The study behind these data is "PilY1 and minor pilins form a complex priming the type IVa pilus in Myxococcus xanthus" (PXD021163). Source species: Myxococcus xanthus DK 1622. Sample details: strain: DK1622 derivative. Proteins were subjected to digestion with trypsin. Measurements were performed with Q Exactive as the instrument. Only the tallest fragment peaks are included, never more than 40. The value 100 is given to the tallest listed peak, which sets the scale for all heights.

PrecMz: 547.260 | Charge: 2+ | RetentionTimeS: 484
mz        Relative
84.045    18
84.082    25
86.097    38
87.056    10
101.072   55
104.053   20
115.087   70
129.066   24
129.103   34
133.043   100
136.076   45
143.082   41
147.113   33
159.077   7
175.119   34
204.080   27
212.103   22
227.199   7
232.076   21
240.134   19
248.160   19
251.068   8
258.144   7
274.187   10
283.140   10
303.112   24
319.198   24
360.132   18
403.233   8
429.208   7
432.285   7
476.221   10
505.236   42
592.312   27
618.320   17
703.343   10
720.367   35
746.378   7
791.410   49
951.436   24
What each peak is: y1 +K = 147.113; y2 +T = 248.160; y3 +A = 319.198; y4 +L = 432.285; y5 +C(+57.02) = 592.312; y6 +Q = 720.367; y7 +A = 791.410; y8 +C(+57.02) = 951.436; y8^2+ = 476.221; b2 +AA = 143.082; b3 +C(+57.02) = 303.112; y1-H2O = 129.103; y6-NH3 = 703.343; a2 = 115.087; int(AC(+57.02)-CO) = 204.080; int(AC(+57.02)) = 232.076; int(C(+57.02)AQ) = 360.132; imm. Q-NH3 = 84.045; imm. K-NH3 = 84.082; imm. L/I = 86.097; imm. Q = 101.072; imm. C(cam) = 133.043
Shortlist:
1. AAC(+57.02)AQC(+57.02)LATK, confident, 99%
Theoretical neutral mass: 1092.5056 Da
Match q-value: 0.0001
Protein: Uncharacterized protein (MXAN_1365, Q1DCK1)
Residues: 189-198
Organism: Myxococcus xanthus
Order not shown by the fragments: none